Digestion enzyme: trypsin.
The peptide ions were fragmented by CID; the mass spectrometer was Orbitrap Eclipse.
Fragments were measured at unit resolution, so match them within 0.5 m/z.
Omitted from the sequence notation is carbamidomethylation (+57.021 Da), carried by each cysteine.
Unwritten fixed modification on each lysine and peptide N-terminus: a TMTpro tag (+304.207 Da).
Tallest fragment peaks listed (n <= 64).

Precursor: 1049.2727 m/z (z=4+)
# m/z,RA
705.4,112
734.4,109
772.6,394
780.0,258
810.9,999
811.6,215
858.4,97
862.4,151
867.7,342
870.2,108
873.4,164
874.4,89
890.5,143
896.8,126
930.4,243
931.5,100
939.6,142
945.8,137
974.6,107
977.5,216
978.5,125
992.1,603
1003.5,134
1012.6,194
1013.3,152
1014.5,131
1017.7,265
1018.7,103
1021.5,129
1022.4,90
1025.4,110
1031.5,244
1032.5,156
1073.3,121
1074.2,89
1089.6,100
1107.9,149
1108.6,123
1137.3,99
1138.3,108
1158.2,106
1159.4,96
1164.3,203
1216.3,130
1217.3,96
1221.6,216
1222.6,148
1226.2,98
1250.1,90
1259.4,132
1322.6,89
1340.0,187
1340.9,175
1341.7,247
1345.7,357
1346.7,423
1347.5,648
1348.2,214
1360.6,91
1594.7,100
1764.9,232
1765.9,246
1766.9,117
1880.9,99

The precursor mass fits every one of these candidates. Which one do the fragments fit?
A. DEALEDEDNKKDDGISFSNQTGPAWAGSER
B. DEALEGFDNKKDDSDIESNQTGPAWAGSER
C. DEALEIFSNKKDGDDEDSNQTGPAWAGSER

Selected: A, DEALEDEDNKKDDGISFSNQTGPAWAGSER.

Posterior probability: 99%
Peak identities: y6 705.4; y8 873.4; y9 930.4; y10 1031.5; y13 1360.6; y15 1594.7; y17 1764.9; y22^3 992.1; b5 862.4; b6 977.5; b8 1221.6; b15^3 867.7; b17^3 945.8; y8 iso1 874.4; y9 iso1 931.5; b6 iso1 978.5; y10 iso1 1032.5; b8 iso1 1222.6; y17 iso1 1765.9